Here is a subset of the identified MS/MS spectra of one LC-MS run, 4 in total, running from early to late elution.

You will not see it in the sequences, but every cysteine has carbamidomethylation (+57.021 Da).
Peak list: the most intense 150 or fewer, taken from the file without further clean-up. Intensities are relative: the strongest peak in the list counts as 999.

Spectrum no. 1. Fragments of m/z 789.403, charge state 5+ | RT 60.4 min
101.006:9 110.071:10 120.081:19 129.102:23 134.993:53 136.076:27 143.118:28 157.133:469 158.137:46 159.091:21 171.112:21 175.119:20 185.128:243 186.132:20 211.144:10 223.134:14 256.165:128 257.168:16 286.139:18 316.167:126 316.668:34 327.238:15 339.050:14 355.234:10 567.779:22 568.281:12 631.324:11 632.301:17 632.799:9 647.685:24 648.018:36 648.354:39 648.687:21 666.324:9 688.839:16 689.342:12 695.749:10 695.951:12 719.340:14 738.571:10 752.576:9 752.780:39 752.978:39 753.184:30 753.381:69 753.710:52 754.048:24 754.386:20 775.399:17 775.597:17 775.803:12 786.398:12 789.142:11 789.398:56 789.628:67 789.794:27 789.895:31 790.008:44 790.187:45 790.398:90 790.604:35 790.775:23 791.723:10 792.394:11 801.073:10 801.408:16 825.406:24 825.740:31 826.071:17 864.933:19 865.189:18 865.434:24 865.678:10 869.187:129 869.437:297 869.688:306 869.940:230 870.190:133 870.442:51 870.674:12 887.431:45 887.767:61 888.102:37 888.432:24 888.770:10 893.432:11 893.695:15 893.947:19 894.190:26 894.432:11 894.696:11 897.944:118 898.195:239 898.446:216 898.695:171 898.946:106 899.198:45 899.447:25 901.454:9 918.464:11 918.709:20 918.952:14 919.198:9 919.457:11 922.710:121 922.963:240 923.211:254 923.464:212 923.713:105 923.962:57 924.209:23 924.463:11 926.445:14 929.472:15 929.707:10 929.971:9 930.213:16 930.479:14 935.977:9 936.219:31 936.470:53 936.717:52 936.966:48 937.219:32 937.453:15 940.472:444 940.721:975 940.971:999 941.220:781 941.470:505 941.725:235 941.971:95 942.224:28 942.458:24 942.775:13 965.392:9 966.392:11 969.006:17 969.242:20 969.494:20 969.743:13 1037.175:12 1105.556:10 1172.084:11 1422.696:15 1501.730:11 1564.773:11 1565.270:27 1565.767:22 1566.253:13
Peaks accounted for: y1 +R 175.12 | y3 2+ +NR 223.13 | y5 +GE 631.32 | y5 2+ 316.17 | y10 2+ 567.78 | y11 2+ +E 632.30 | y12 2+ +I 688.84 | y16 2+ 901.45 | y19 3+ +WNR 753.38 | y20 3+ +D 791.72 | y21 3+ +T 825.41 | y22 3+ +W 887.43 | y32 5+ 752.58 | b2 +AI 185.13 | b3 +A 256.17 | b4 +V 355.23 | b16 2+ 936.47 | a2 157.13 | a4 327.24 | precursor 5+ 789.40 | immonium Y 136.08 | immonium W 159.09 | a2 isotope 158.14 | b2 isotope 186.13 | b3 isotope 257.17 | y5 2+ isotope 316.67 | y10 2+ isotope 568.28 | y11 2+ isotope 632.80 | y12 2+ isotope 689.34 | y32 5+ isotope 752.78 | y32 5+ 2nd isotope 752.98 | y32 5+ 3rd isotope 753.18 | y19 3+ isotope 753.71 | y19 3+ 2nd isotope 754.05 | y19 3+ 3rd isotope 754.39 | y21 3+ isotope 825.74 | y21 3+ 2nd isotope 826.07 | y22 3+ isotope 887.77 | y22 3+ 2nd isotope 888.10 | y22 3+ 3rd isotope 888.43 | b16 2+ isotope 936.97
Best hit: AIAVDPIRGNLYWTDWNREAPKIETSSLDGENRR - 0.90

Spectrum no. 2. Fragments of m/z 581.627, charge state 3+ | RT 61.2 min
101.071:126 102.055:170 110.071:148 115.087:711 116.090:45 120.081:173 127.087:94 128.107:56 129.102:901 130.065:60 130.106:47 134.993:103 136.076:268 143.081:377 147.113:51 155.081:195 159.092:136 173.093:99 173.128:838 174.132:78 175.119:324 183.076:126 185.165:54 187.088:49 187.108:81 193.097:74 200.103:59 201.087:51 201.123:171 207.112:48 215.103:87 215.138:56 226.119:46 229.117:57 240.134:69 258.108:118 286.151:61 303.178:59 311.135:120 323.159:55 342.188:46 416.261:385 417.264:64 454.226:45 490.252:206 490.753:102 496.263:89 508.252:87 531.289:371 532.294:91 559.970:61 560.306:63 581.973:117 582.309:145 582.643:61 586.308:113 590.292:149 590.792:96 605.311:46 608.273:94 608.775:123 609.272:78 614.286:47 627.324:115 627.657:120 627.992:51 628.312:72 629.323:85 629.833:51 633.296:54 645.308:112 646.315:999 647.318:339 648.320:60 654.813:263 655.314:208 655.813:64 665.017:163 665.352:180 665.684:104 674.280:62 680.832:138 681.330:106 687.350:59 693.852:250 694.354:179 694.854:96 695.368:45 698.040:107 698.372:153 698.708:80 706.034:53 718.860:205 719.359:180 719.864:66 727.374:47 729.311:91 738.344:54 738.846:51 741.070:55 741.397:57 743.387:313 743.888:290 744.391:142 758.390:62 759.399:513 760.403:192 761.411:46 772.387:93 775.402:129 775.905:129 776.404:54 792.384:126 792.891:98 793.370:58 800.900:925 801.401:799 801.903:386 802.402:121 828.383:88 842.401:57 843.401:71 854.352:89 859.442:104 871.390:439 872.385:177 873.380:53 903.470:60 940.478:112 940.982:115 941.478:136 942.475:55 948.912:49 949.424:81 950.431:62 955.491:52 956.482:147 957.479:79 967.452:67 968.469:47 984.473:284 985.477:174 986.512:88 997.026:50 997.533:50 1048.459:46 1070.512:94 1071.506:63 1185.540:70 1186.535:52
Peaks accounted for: y1 +R 175.12 | y2 +Q 303.18 | y3 +L 416.26 | y4 +D 531.29 | y5 +D 646.32 | y6 +L 759.40 | y11 2+ 693.85 | y12 2+ +V 743.39 | y13 2+ +D 800.90 | b1 +(carb)-V 143.08 | b2 +D 258.11 | b7 871.39 | b8 +L 984.47 | y2-NH3 286.15 | y13-NH3 2+ 792.38 | b8-NH3 967.45 | a1 115.09 | a7 843.40 | a8 956.48 | internal DV-CO 187.11 | internal VE-CO 201.12 | internal DV 215.10 | internal VE 229.12 | immonium Q 101.07 | immonium E 102.06 | a1 isotope 116.09 | y3 isotope 417.26 | y4 isotope 532.29 | y5 isotope 647.32 | y5 2nd isotope 648.32 | y11 2+ isotope 694.35 | y11 2+ 2nd isotope 694.85 | y12 2+ isotope 743.89 | y12 2+ 2nd isotope 744.39 | y6 isotope 760.40 | y6 2nd isotope 761.41 | y13-NH3 2+ isotope 792.89 | y13 2+ isotope 801.40 | y13 2+ 2nd isotope 801.90 | y13 2+ 3rd isotope 802.40 | a8 isotope 957.48 | b8 isotope 985.48
Best hit: (carb)-VDVERDNLLDDLQR - 0.99

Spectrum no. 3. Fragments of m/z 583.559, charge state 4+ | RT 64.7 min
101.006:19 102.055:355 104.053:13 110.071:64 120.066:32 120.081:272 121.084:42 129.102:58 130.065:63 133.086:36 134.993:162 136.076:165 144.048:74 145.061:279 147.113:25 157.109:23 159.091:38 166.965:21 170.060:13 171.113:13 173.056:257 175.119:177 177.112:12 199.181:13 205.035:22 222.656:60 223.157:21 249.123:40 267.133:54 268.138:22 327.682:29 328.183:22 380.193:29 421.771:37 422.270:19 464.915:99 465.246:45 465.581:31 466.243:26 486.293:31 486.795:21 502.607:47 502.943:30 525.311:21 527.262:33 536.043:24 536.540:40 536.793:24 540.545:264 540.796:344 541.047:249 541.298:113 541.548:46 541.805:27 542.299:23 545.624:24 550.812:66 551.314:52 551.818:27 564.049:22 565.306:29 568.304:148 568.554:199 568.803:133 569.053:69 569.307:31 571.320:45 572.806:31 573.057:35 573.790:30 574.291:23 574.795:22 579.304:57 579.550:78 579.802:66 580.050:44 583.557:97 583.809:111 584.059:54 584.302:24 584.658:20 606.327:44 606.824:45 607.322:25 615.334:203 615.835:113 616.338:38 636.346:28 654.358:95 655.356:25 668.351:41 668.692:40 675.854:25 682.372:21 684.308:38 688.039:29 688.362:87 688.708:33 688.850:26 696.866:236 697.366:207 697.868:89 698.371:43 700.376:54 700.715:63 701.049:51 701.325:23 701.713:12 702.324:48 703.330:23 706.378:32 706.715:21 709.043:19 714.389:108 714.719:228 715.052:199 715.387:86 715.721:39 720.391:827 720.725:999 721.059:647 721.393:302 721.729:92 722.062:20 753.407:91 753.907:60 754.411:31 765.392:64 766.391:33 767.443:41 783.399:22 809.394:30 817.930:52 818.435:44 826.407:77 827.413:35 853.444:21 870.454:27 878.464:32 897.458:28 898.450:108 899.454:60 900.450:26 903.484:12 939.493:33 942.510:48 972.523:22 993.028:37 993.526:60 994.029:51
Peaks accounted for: y1 +R 175.12 | y3 2+ +LR 222.66 | y6 2+ +LRE 421.77 | y7 2+ +E 486.29 | y8 2+ +E 550.81 | y9 2+ +E 615.33 | y10 2+ +Y 696.87 | y10 3+ 464.92 | y11 2+ +L 753.41 | y11 3+ 502.61 | y12 2+ +E 817.93 | y12 3+ 545.62 | y13 2+ +A 853.44 | y15 3+ +RV 654.36 | y16 3+ +T 688.04 | y17 3+ +P 720.39 | y17 4+ 540.55 | b1 +(carb)-E 173.06 | b4 +PTR 527.26 | b7 +VAE 826.41 | b8 +L 939.49 | y1-H2O 157.11 | y9-H2O 2+ 606.33 | y9-NH3 2+ 606.82 | y15-NH3 2+ 972.52 | a1 145.06 | precursor-NH3 4+ 579.30 | precursor 4+ 583.56 | internal VA 171.11 | internal PTRVA 525.31 | immonium E 102.06 | immonium Y 136.08 | y3 2+ isotope 223.16 | y6 2+ isotope 422.27 | y10 3+ isotope 465.25 | y10 3+ 2nd isotope 465.58 | y7 2+ isotope 486.80 | y11 3+ isotope 502.94 | y17 4+ isotope 540.80 | y17 4+ 2nd isotope 541.05 | y17 4+ 3rd isotope 541.30 | y8 2+ isotope 551.31 | y8 2+ 2nd isotope 551.82 | precursor-NH3 4+ isotope 579.55 | precursor-NH3 4+ 2nd isotope 579.80 | precursor-NH3 4+ 3rd isotope 580.05 | precursor 4+ isotope 583.81 | precursor 4+ 2nd isotope 584.06 | y9-NH3 2+ isotope 607.32 | y9 2+ isotope 615.84 | y9 2+ 2nd isotope 616.34 | y10 2+ isotope 697.37 | y10 2+ 2nd isotope 697.87 | y10 2+ 3rd isotope 698.37 | y17 3+ isotope 720.73 | y17 3+ 2nd isotope 721.06 | y17 3+ 3rd isotope 721.39 | y11 2+ isotope 753.91 | y11 2+ 2nd isotope 754.41 | y12 2+ isotope 818.44 | b7 isotope 827.41
Best hit: (carb)-EPTRVAELYEEELRELRR - 0.99

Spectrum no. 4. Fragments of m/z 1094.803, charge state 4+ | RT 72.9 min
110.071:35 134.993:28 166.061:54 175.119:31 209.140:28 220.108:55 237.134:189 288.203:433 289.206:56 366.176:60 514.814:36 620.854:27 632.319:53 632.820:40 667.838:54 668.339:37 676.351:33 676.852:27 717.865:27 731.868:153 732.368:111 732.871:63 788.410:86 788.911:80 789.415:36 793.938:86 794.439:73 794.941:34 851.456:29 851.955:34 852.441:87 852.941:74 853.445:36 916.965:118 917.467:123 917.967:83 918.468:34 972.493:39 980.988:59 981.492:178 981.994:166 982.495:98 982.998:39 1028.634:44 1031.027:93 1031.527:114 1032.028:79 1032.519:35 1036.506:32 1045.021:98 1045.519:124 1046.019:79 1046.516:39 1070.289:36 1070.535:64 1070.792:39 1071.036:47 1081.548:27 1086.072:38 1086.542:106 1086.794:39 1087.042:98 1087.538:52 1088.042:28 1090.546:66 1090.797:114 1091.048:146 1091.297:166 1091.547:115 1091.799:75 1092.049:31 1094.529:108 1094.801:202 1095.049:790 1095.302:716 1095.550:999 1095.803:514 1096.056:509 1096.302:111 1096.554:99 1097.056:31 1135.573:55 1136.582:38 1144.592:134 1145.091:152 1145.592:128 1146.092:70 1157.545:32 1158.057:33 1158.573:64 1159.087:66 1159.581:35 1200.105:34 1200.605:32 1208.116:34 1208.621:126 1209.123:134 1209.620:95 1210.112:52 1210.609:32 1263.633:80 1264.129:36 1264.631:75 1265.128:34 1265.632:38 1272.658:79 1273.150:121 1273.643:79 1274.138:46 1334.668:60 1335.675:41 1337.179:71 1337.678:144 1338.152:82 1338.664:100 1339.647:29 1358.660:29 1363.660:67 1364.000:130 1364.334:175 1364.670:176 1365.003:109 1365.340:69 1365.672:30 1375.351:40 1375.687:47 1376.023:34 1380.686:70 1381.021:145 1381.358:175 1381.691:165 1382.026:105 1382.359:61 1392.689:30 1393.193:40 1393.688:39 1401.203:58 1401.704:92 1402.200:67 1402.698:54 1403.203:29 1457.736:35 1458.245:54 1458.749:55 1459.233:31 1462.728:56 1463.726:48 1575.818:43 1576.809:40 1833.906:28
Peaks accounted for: y1 +R 175.12 | y2 +I 288.20 | y9 2+ 514.81 | y11 2+ +PD 620.85 | y14 2+ +MSK 793.94 | y15 2+ +D 851.46 | y17 2+ +EM 981.49 | y18 2+ +V 1031.03 | y20 2+ +VQ 1144.59 | y21 2+ +Q 1208.62 | y23 2+ +EQ 1337.18 | y24 2+ +Q 1401.20 | y25 2+ +L 1457.74 | y34 3+ 1337.68 | y35 3+ +E 1380.69 | b2 +VH 237.13 | b3 +E 366.18 | b9 1135.57 | b10 +Q 1263.63 | b10 2+ 632.32 | b11 +A 1334.67 | b11 2+ 667.84 | b12 +Q 1462.73 | b12 2+ 731.87 | b13 +L 1575.82 | b13 2+ 788.41 | b14 2+ +Q 852.44 | b15 2+ +E 916.97 | b16 2+ +Q 980.99 | b17 2+ +Q 1045.02 | b19 2+ +VQ 1158.57 | b20 2+ +V 1208.12 | b22 2+ +EM 1338.15 | b35 3+ 1363.66 | y19-NH3 2+ 1086.54 | y21-NH3 2+ 1200.11 | y24-NH3 2+ 1392.69 | b17-NH3 2+ 1036.51 | a2 209.14 | precursor-NH3 4+ 1090.55 | precursor 4+ 1094.80 | immonium H 110.07 | y2 isotope 289.21 | b10 2+ isotope 632.82 | b11 2+ isotope 668.34 | b12 2+ isotope 732.37 | b12 2+ 2nd isotope 732.87 | b13 2+ isotope 788.91 | b13 2+ 2nd isotope 789.42 | y14 2+ isotope 794.44 | y14 2+ 2nd isotope 794.94 | y15 2+ isotope 851.96 | b14 2+ isotope 852.94 | b14 2+ 2nd isotope 853.45 | b15 2+ isotope 917.47 | b15 2+ 2nd isotope 917.97 | b15 2+ 3rd isotope 918.47 | y17 2+ isotope 981.99 | y17 2+ 2nd isotope 982.50 | y17 2+ 3rd isotope 983.00 | y18 2+ isotope 1031.53 | y18 2+ 2nd isotope 1032.03 | b17 2+ isotope 1045.52 | b17 2+ 2nd isotope 1046.02 | b17 2+ 3rd isotope 1046.52 | y19-NH3 2+ isotope 1087.04 | y19-NH3 2+ 2nd isotope 1087.54 | y19-NH3 2+ 3rd isotope 1088.04 | precursor-NH3 4+ isotope 1090.80 | precursor-NH3 4+ 2nd isotope 1091.05 | precursor-NH3 4+ 3rd isotope 1091.30 | precursor 4+ isotope 1095.05 | precursor 4+ 2nd isotope 1095.30 | precursor 4+ 3rd isotope 1095.55 | b9 isotope 1136.58 | y20 2+ isotope 1145.09 | y20 2+ 2nd isotope 1145.59 | y20 2+ 3rd isotope 1146.09 | y21-NH3 2+ isotope 1200.61 | y21 2+ isotope 1209.12 | y21 2+ 2nd isotope 1209.62 | y21 2+ 3rd isotope 1210.11 | b10 isotope 1264.63 | b10 2nd isotope 1265.63 | b11 isotope 1335.68 | b22 2+ isotope 1338.66 | b35 3+ isotope 1364.00 | b35 3+ 2nd isotope 1364.33 | b35 3+ 3rd isotope 1364.67 | y35 3+ isotope 1381.02 | y35 3+ 2nd isotope 1381.36 | y35 3+ 3rd isotope 1381.69 | y24-NH3 2+ isotope 1393.19 | y24-NH3 2+ 2nd isotope 1393.69 | y24 2+ isotope 1401.70 | y24 2+ 2nd isotope 1402.20 | y24 2+ 3rd isotope 1402.70 | y25 2+ isotope 1458.25 | y25 2+ 2nd isotope 1458.75 | b12 isotope 1463.73 | b13 isotope 1576.81
Best hit: VHEEEIRELQAQLQEQQVQVEMDMSKPDLTAALRDIR - 0.99

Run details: Organism of origin: Homo sapiens. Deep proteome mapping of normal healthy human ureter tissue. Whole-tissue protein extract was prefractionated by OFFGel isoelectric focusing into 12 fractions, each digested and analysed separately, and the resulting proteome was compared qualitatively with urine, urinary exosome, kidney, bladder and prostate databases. Tissue homogenised in OFFGel buffer (urea, thiourea, DTT); 2 mg protein OFFGel fractionated (pH 3-10, 12 fractions); acetone precipitation, reduction, alkylation, trypsin digestion, stage-tip cleanup; 120 min acetonitrile gradient on Q Exactive, DDA. The digest was prepared with trypsin. Ions fragmented via HCD.